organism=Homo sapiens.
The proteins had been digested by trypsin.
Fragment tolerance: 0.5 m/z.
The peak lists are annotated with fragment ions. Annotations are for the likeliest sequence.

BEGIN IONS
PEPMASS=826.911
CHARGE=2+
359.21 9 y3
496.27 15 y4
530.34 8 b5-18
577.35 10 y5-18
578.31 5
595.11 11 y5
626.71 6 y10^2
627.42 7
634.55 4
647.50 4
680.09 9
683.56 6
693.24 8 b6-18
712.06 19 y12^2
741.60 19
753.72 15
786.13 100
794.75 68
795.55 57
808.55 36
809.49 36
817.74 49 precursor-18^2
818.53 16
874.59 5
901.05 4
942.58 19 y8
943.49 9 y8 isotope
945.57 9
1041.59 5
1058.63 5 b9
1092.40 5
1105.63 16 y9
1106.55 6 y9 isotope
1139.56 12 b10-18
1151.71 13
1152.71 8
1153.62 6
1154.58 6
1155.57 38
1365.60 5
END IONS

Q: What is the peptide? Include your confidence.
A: ETGLM[Oxidation]YSIM[Oxidation]VHALR
Probability: 0.99

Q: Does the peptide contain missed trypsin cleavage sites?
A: No missed cleavages.

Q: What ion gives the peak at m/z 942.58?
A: Peak at m/z 942.58, assigned y8: the last 8 residues (SIMVHALR), charge 1+.